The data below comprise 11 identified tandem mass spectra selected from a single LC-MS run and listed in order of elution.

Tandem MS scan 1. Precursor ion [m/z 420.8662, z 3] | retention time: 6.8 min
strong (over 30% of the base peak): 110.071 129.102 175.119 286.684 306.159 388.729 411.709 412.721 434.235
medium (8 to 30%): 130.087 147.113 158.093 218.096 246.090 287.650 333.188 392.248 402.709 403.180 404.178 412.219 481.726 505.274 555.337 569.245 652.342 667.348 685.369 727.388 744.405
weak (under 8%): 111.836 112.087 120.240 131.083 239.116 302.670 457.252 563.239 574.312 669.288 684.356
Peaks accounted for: 175.119 (y1+) | 434.235 (y4+) | 110.071 (imm H) | 333.188 (y3+) | 158.093 (y1-NH3+) | 505.274 (y5+) | 287.650 (y6-H2O++) | 669.288 (b6+) | 112.087 (imm R-NH3)
Best hit: ATHEETSATASR
Conf.: 0.99

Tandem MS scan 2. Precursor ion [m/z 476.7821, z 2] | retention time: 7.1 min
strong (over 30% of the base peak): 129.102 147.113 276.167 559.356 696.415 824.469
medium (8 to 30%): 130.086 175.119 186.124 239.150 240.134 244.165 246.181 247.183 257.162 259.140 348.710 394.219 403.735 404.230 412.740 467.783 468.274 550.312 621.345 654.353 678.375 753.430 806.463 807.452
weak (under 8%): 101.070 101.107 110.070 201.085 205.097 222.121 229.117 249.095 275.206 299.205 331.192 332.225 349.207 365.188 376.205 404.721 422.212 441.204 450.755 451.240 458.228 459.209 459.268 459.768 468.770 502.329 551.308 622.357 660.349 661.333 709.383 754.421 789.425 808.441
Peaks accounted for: 129.102 (y1-H2O+) | 824.469 (y8+) | 147.113 (y1+) | 468.274 (precursor-NH3++) | 806.463 (b8+) | 403.735 (b8++) | 404.230 (y8-NH3++) | 807.452 (y8-NH3+) | 467.783 (precursor-H2O++) | 130.086 (y1-NH3+) | 753.430 (y7+) | 412.740 (y8++) | 244.165 (y2+) | 654.353 (y6+) | 110.070 (imm H) | 789.425 (b8-NH3+) | 101.107 (a1+) | 331.192 (y3+) | 299.205 (b3+) | 622.357 (b6+)
Best hit: KAVSVHSPK
Conf.: 0.99

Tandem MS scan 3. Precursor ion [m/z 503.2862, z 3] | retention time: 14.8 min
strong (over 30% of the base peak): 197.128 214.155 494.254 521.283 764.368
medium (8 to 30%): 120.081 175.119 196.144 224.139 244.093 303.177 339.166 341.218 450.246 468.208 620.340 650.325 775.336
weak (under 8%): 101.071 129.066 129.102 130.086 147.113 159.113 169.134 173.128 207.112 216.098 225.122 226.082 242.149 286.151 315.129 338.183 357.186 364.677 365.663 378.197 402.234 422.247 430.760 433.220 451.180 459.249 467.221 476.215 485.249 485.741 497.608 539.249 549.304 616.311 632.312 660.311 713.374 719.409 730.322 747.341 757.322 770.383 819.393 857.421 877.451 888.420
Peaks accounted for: 120.081 (imm F) | 620.340 (y6+) | 129.102 (y1-H2O+) | 101.071 (imm Q) | 549.304 (y5+) | 402.234 (y4+) | 147.113 (y1+) | 719.409 (y7+) | 497.608 (precursor-NH3+++) | 130.086 (y1-NH3+)
Best hit: RYKVNQVAFGPTK
Conf.: 0.90
Further peaks fit a co-eluting peptide: QINEAFQR, charge 2, m/z 503.26; its peaks: 175.119 (y1+) | 242.149 (b2+) | 303.177 (y2+) | 450.246 (y3+) | 521.283 (y4+) | 650.325 (y5+) | 764.368 (y6+) | 877.451 (y7+)

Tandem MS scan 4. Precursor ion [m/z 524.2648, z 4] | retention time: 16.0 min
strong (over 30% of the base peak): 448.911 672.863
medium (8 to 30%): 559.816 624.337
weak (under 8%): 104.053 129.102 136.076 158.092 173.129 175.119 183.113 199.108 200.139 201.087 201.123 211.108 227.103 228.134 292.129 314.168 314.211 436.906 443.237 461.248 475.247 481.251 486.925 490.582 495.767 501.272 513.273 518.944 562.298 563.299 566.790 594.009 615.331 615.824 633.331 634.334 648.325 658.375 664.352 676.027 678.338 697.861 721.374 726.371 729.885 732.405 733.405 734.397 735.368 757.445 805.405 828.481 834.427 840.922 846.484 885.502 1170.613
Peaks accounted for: 648.325 (y10++) | 726.371 (y12++) | 805.405 (y14++) | 175.119 (y1+) | 136.076 (imm Y) | 566.790 (y9++) | 104.053 (imm M) | 201.087 (b2+) | 501.272 (y8++) | 840.922 (y15++) | 697.861 (y11++) | 158.092 (y1-NH3+)
Best hit: EAVNAGTGVYMLHGRHPER
Conf.: 0.90
Further peaks fit a co-eluting peptide: SIIVATGASAR, charge 2, m/z 523.30; its peaks: 201.123 (b2+) | 461.248 (y5+) | 562.298 (y6+) | 633.331 (y7+) | 732.405 (y8+)

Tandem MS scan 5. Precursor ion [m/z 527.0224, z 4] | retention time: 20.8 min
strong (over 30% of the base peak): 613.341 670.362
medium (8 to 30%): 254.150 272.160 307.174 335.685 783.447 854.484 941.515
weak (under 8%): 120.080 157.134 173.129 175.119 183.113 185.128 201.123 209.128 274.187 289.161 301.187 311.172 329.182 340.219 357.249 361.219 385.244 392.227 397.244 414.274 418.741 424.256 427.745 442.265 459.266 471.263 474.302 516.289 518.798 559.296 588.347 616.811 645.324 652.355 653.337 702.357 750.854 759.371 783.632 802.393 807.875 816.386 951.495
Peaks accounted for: 361.219 (y3+) | 616.811 (b9++) | 816.386 (b14++) | 645.324 (b10++) | 474.302 (y4+) | 175.119 (y1+) | 274.187 (y2+) | 559.296 (b8++) | 750.854 (b13-NH3++) | 807.875 (b14-NH3++) | 588.347 (y5+) | 702.357 (precursor+++) | 759.371 (b13++)
Best hit: RLWNREYVDGNGGNISVR
Conf.: 0.90
Further peaks fit a co-eluting peptide: LSALGPGGLNR, charge 2, m/z 527.80; its peaks: 201.123 (b2+) | 272.160 (b3+) | 289.161 (y2+) | 385.244 (b4+) | 442.265 (b5+) | 459.266 (y4+) | 516.289 (y5+) | 613.341 (y6+) | 670.362 (y7+) | 783.447 (y8+) | 854.484 (y9+) | 941.515 (y10+)

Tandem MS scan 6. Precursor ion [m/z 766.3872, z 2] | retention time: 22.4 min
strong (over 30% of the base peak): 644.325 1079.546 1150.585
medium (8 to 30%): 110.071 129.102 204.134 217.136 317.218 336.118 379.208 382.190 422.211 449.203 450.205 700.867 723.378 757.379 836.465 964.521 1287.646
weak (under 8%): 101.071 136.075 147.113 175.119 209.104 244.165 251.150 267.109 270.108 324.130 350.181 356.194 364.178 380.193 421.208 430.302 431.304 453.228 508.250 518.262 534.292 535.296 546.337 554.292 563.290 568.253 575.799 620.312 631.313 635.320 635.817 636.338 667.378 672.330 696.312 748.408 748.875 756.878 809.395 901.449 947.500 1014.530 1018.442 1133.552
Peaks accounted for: 644.325 (y11++) | 1150.585 (y10+) | 1079.546 (y9+) | 382.190 (b3+) | 110.071 (imm H) | 964.521 (y8+) | 723.378 (y6+) | 1287.646 (y11+) | 757.379 (precursor-H2O++) | 217.136 (a2+) | 836.465 (y7+) | 700.867 (y12++) | 379.208 (y3+) | 453.228 (b4+) | 635.817 (y11-NH3++) | 209.104 (int HA) | 568.253 (b5+) | 575.799 (y10++) | 635.320 (y11-H2O++) | 175.119 (y1+) | 696.312 (b6+) | 809.395 (b7+) | 324.130 (int HAD) | 508.250 (y4+) | 364.178 (b3-H2O+) | 101.071 (imm Q) | 251.150 (int IH) | 947.500 (y8-NH3+) | 1133.552 (y10-NH3+)
Best hit: MIHADQLSKEFGR
Conf.: 0.99

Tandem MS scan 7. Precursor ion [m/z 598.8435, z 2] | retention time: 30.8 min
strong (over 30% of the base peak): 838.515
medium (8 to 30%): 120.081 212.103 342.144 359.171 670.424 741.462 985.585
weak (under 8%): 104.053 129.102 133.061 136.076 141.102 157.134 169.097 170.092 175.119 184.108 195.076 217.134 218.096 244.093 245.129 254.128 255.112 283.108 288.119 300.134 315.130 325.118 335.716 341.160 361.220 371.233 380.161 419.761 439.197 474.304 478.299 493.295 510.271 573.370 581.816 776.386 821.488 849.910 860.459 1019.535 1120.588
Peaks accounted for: 838.515 (y8+) | 670.424 (y6+) | 342.144 (b3-NH3+) | 359.171 (b3+) | 120.081 (imm F) | 741.462 (y7+) | 985.585 (y9+) | 212.103 (b2+) | 419.761 (y8++) | 335.716 (y6++) | 217.134 (int PF-CO) | 195.076 (b2-NH3+) | 341.160 (b3-H2O+) | 245.129 (int PF) | 169.097 (int PA) | 184.108 (a2+) | 493.295 (y9++) | 821.488 (y8-NH3+) | 175.119 (y1+) | 141.102 (int PA-CO) | 474.304 (y4+) | 510.271 (int PFPAP) | 478.299 (int PAPVL) | 439.197 (b4-NH3+) | 573.370 (y5+) | 371.233 (y7++) | 361.220 (y3+)
Best hit: NPFPAPVLSVR
Conf.: 0.99

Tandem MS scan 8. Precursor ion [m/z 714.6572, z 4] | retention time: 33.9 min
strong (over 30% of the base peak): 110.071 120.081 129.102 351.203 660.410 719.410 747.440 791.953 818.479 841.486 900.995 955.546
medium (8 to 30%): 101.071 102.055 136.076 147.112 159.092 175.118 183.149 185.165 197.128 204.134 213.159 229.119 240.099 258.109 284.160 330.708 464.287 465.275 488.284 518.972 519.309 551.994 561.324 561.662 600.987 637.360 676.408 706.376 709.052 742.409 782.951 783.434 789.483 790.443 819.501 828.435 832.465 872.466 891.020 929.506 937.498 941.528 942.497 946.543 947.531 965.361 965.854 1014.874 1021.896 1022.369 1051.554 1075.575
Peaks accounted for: 129.102 (y1-H2O+) | 660.410 (y6+) | 120.081 (imm F) | 841.486 (b15++) | 747.440 (y7+) | 818.479 (y8+) | 791.953 (b14++) | 110.071 (imm H) | 955.546 (b17++) | 351.203 (y3+) | 330.708 (y6++) | 101.071 (imm Q) | 891.020 (b16++) | 102.055 (imm E) | 464.287 (y4+) | 204.134 (y2+) | 1075.575 (y10+) | 284.160 (b3-H2O+) | 561.662 (b15+++ isotope) | 946.543 (y9+) | 676.408 (b6+) | 742.409 (b13++) | 213.159 (int VI) | 147.112 (y1+) | 637.360 (y12++) | 929.506 (y9-NH3+) | 561.324 (b15+++) | 240.099 (int EQ-H2O) | 197.128 (int PV) | 783.434 (b14-NH3++) | 185.165 (int VI-CO) | 782.951 (b14-H2O++) | 229.119 (int VE) | 789.483 (b7+) | 258.109 (int EQ)
Best hit: TSLFKVINLKDHSVVVEQASPVLFGK
Conf.: 0.99

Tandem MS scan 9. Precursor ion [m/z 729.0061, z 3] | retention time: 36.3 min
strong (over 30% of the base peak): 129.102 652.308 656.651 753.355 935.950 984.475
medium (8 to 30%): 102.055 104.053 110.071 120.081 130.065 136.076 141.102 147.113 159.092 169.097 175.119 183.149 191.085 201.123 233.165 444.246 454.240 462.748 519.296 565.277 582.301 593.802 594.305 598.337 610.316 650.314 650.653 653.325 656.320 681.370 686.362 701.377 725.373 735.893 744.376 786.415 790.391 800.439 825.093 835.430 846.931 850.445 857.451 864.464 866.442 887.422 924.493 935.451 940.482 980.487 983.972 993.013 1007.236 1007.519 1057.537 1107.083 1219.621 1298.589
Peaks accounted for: 753.355 (y7+) | 652.308 (y6+) | 120.081 (imm F) | 104.053 (imm M) | 935.451 (y17++) | 656.320 (y18+++) | 565.277 (y5+) | 175.119 (y1+) | 866.442 (y8+) | 191.085 (a2+) | 102.055 (imm E) | 980.487 (y9+) | 983.972 (y18++)
Best hit: MSPPAFEKGMENLTSCVTSR
Conf.: 0.90

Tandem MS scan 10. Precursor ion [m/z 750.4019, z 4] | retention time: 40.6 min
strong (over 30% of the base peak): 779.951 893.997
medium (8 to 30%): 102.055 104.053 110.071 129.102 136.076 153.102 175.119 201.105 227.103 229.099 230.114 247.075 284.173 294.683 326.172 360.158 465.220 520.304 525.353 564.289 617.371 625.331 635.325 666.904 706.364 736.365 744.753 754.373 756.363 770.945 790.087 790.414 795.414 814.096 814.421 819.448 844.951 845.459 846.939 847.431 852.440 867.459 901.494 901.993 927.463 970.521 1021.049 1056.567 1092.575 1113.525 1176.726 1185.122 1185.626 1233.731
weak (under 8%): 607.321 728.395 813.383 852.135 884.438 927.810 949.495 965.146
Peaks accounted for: 779.951 (y14++) | 893.997 (y16++) | 754.373 (b8+) | 1113.525 (b11+) | 201.105 (int PM-CO) | 1233.731 (y11+) | 129.102 (y1-H2O+) | 867.459 (b9+) | 102.055 (imm E) | 227.103 (int PE) | 229.099 (int PM) | 104.053 (imm M) | 110.071 (imm H) | 520.304 (y14+++) | 326.172 (int PEV) | 625.331 (b7+) | 284.173 (y2+) | 666.904 (y12++) | 360.158 (int LMD) | 230.114 (b2+) | 770.945 (y14-H2O++) | 247.075 (int MD) | 525.353 (y4+) | 617.371 (y11++) | 736.365 (b8-H2O+) | 607.321 (b7-H2O+)
Best hit: TQAGPGLELMDVPMPEVGPNDVLIKIHK
Conf.: 0.90
Further peaks fit a co-eluting peptide: AGQHAVAALEENNAGEAATHLVQATQALAAMDGISRR, charge 5, m/z 749.38; its peaks: 175.119 (y1+) | 465.220 (b5+) | 564.289 (b6+) | 635.325 (b7+) | 706.364 (b8+) | 819.448 (b9+)

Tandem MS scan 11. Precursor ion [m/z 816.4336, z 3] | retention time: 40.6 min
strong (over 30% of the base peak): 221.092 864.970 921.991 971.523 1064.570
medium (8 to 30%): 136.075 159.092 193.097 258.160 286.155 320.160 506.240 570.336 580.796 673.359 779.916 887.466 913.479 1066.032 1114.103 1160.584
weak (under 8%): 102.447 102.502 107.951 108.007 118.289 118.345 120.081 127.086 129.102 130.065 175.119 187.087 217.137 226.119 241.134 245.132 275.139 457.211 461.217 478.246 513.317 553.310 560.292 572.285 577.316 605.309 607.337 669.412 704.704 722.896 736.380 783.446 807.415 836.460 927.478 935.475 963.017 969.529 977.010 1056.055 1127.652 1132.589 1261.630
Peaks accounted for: 921.991 (y16++) | 971.523 (y17++) | 1064.570 (y18++) | 864.970 (y15++) | 221.092 (b2+) | 193.097 (a2+) | 159.092 (imm W) | 320.160 (b3+) | 779.916 (y13++) | 286.155 (int VW) | 506.240 (b4+) | 258.160 (int VW-CO) | 1114.103 (y19++) | 673.359 (y11++) | 136.075 (imm Y) | 570.336 (y5+) | 913.479 (y16-NH3++) | 963.017 (y17-NH3++) | 175.119 (y1+) | 1056.055 (y18-NH3++) | 836.460 (y14++) | 783.446 (y7+) | 478.246 (a4+) | 605.309 (b5+) | 722.896 (y12++) | 226.119 (int PQ) | 577.316 (a5+) | 969.529 (y8+) | 1132.589 (y9+) | 553.310 (y5-NH3+) | 513.317 (y4+)
Best hit: GYVWVNGINVGRYWNVGPQLR
Conf.: 0.99
Further peaks fit a co-eluting peptide: MIETITEEQLTPQQAEFWVR, charge 3, m/z 817.08; its peaks: 245.132 (b2+) | 607.337 (y4+) | 736.380 (y5+) | 807.415 (y6+) | 935.475 (y7+) | 1160.584 (y9+) | 1261.630 (y10+)

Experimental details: The sample was taken from Akkermansia muciniphila ATCC BAA-835. The sample: strain: MucT (ATCC BAA-835); material: cells; medium: basal medium; treatment: vehicle control; time: 21 h. Protease used: trypsin. Precursors were fragmented using HCD; instrument: Orbitrap Exploris 480.